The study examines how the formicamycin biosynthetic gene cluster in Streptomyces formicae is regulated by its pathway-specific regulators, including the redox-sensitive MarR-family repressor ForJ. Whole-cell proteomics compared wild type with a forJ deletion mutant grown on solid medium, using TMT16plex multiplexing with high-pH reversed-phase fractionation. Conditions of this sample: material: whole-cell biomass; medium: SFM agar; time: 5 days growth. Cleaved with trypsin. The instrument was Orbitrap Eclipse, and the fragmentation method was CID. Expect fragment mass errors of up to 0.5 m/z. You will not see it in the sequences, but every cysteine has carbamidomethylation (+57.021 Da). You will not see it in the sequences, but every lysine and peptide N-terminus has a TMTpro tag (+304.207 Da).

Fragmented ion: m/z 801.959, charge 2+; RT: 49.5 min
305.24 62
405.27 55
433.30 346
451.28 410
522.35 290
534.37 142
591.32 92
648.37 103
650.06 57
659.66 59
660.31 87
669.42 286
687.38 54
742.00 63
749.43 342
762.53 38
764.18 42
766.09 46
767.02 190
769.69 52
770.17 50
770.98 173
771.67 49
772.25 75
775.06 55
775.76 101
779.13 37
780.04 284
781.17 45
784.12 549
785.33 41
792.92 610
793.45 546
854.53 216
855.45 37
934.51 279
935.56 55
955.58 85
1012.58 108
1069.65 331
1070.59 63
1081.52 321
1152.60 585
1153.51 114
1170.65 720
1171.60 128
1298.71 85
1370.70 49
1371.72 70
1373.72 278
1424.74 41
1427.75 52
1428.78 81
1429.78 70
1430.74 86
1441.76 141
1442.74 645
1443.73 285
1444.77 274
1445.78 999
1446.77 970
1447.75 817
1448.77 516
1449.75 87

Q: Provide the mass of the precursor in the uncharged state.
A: The value is 1601.903 Da, the product of (m/z − 1.00728) and 2.

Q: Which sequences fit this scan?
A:
  QTGGTGQFAK, very strong, 99%

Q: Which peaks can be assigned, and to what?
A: y1 451.28, y2 522.35, y3 669.42, y5 854.53, y6 955.58, y7 1012.58, y8 1069.65, y9 1170.65, b1 433.30, b2 534.37, b3 591.32, b4 648.37, b5 749.43, b7 934.51, b8 1081.52, b9 1152.60, a1 405.27, precursor-H2O^2+ 792.92, y5 13C 855.45, b7 13C 935.56, y8 13C 1070.59, b9 13C 1153.51, y9 13C 1171.60

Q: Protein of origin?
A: Elongation factor G (fusA, A0ABY3WDV1), residues 513 to 522.

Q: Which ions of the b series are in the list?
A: b1, b2, b3, b4, b5, b7, b8 and b9.